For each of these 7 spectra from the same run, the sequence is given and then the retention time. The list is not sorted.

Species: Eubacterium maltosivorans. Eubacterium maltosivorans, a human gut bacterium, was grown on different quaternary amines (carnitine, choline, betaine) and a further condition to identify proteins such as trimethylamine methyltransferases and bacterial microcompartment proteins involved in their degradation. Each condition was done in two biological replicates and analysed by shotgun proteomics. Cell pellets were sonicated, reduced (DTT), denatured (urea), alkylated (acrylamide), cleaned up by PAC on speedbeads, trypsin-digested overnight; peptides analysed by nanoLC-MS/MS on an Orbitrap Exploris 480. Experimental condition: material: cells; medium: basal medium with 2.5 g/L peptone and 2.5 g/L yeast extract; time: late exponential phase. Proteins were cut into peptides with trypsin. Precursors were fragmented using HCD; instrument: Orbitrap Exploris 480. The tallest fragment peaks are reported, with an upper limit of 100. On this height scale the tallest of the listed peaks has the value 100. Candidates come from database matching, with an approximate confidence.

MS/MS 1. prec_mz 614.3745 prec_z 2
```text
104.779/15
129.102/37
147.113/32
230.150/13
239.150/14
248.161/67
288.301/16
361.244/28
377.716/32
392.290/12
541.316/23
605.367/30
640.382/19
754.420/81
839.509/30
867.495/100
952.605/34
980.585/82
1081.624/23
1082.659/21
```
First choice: VRVEGVNILTK
Conf.: 99%
Fragment annotation: 129.102 y1-H2O; 147.113 y1; 230.150 y2-H2O; 239.150 b2-NH3; 248.161 y2; 361.244 y3; 377.716 b7(2+); 541.316 b5; 605.367 parent-H2O(2+); 640.382 b6; 754.420 b7; 839.509 a8; 867.495 b8; 980.585 b9; 1081.624 b10
tR = 23.0 min

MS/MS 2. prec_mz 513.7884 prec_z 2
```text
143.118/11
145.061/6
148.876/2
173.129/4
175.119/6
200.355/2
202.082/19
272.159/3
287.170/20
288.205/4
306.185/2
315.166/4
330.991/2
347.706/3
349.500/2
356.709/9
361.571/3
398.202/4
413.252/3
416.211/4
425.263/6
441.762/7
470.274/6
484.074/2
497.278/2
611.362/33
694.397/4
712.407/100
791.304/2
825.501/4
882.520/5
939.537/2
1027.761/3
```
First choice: SGGITVSHLR
Conf.: 99%
Fragment annotation: 145.061 b2; 175.119 y1; 202.082 b3; 272.159 internal-GIT; 287.170 a4; 288.205 y2; 306.185 y5(2+); 315.166 b4; 347.706 y6-H2O(2+); 356.709 y6(2+); 398.202 b5-H2O; 413.252 y7(2+); 416.211 b5; 425.263 y3; 441.762 y8(2+); 470.274 y9(2+); 497.278 b6-H2O; 611.362 y5; 694.397 y6-H2O; 712.407 y6; 825.501 y7; 882.520 y8; 939.537 y9
tR = 12.0 min

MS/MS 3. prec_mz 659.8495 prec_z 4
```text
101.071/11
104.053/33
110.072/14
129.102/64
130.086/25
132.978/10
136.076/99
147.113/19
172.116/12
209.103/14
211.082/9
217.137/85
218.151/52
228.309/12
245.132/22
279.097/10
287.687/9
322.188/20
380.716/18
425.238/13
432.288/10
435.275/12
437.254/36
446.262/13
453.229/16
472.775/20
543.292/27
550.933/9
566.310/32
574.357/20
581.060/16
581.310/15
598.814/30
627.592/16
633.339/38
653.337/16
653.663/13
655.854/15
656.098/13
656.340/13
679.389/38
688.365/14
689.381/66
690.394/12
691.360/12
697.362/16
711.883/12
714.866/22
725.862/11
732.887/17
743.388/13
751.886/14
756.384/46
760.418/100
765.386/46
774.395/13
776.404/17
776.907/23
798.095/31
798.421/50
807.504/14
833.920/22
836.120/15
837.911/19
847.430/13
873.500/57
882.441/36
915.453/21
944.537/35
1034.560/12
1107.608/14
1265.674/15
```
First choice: MLAHLLKYDSAQGTYALADKVEAK
Conf.: 99%
Fragment annotation: 101.071 immonium Q; 104.053 immonium M; 110.072 immonium H; 129.102 y1-H2O; 130.086 y1-NH3; 136.076 immonium Y; 147.113 y1; 209.103 internal-AH; 217.137 a2; 218.151 y2; 245.132 b2; 279.097 internal-YD; 287.687 y5(2+); 322.188 internal-LAH; 380.716 y7(2+); 437.254 y8(2+); 446.262 y4; 453.229 b4; 472.775 y9(2+); 543.292 b9(2+); 566.310 b5; 574.357 y5; 581.060 y21(4+); 581.310 y21(4+) M+1; 598.814 y22(4+); 633.339 y12(2+); 653.337 y18(3+); 679.389 b6; 688.365 y13-H2O(2+); 689.381 y6; 697.362 y13(2+); 714.866 b13(2+); 732.887 y14(2+); 743.388 y7-NH3; 756.384 b14-H2O(2+); 760.418 y7; 765.386 b14(2+); 774.395 y21(3+); 776.404 y15(2+); 776.907 y15(2+) M+1; 798.095 y22(3+); 807.504 b7; 833.920 y16(2+); 837.911 b15-H2O(2+); 873.500 y8; 882.441 b16(2+); 915.453 y17(2+); 944.537 y9; 1107.608 y10; 1265.674 y12
tR = 30.4 min

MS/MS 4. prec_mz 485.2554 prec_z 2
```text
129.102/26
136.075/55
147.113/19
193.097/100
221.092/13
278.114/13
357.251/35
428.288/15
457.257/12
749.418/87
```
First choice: GYGYTAPLK
Conf.: 99%
Fragment annotation: 129.102 y1-H2O; 136.075 immonium Y; 147.113 y1; 193.097 a2; 221.092 b2; 278.114 b3; 357.251 y3; 428.288 y4; 749.418 y7
tR = 15.2 min

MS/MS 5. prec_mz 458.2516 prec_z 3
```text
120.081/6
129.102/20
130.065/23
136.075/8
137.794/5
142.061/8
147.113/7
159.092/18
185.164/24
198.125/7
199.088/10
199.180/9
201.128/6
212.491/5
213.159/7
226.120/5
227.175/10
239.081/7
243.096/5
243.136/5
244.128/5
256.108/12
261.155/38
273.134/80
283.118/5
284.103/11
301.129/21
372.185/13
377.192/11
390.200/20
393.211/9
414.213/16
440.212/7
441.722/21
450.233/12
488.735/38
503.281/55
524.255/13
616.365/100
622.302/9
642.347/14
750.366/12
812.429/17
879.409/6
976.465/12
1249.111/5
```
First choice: VLIAPEGAHFYR
Conf.: 99%
Fragment annotation: 120.081 immonium F; 136.075 immonium Y; 185.164 a2; 213.159 b2; 440.212 y7(2+); 488.735 y8(2+); 524.255 y9(2+); 622.302 y4; 750.366 y6; 879.409 y7; 976.465 y8
tR = 24.4 min

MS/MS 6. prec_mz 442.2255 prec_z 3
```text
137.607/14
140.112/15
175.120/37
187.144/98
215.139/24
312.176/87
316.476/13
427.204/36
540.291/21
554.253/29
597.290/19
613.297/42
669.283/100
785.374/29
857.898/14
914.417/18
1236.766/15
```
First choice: VDRPESTLDHR
Conf.: 99%
Fragment annotation: 175.120 y1; 187.144 internal-TL-CO; 215.139 internal-TL; 312.176 y2; 427.204 y3; 540.291 y4; 597.290 b5; 613.297 y10(2+); 785.374 b7
tR = 8.2 min

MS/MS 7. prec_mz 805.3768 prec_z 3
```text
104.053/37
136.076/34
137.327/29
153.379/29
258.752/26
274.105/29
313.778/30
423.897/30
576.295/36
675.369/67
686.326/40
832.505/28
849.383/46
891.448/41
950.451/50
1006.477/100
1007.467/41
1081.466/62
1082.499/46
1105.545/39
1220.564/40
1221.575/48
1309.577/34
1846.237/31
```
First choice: NKGEWAYTMIDVDSEVESNVK
Conf.: 99%
Fragment annotation: 104.053 immonium M; 136.076 immonium Y; 576.295 y5; 675.369 y6; 686.326 b6; 849.383 b7; 891.448 y8; 950.451 b8; 1006.477 y9; 1081.466 b9; 1105.545 y10; 1220.564 y11; 1221.575 y11 M+1; 1309.577 b11
tR = 33.8 min